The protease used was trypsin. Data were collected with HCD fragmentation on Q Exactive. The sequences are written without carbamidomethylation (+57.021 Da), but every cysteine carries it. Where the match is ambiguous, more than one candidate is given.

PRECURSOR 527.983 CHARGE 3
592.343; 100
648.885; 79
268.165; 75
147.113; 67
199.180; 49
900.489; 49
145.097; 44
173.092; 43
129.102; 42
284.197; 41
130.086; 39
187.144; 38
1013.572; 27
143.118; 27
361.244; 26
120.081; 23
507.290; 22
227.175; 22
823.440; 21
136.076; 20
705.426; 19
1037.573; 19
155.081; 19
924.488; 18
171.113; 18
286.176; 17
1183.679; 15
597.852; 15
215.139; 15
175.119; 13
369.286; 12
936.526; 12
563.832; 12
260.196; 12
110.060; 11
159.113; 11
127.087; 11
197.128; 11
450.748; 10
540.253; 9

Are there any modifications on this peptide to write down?
The answer is no.

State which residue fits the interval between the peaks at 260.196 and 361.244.
Gap 101.048: threonine (T), residue mass 101.048.

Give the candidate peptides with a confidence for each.
ATILGLLGNRPDTIK (confidence 99%)

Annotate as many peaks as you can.
m/z 592.343: y11^2+
m/z 648.885: y12^2+
m/z 268.165: b3-18
m/z 147.113: y1
m/z 199.180: internal-IL-28
m/z 900.489: y8
m/z 145.097: a2
m/z 173.092: b2
m/z 129.102: y1-18
m/z 284.197: internal-ILG
m/z 130.086: y1-17
m/z 187.144: internal-TI-28
m/z 1013.572: y9
m/z 143.118: internal-LG-28
m/z 361.244: y3
m/z 507.290: y9^2+
m/z 227.175: internal-IL
m/z 705.426: y13^2+
m/z 155.081: b2-18
m/z 171.113: internal-LG
m/z 286.176: b3
m/z 1183.679: y11
m/z 215.139: internal-TI
m/z 563.832: y10^2+
m/z 260.196: y2
m/z 197.128: internal-TI-18
m/z 450.748: y8^2+

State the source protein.
L-serine dehydratase (sdaA, B6EPW8), residues 65 to 79.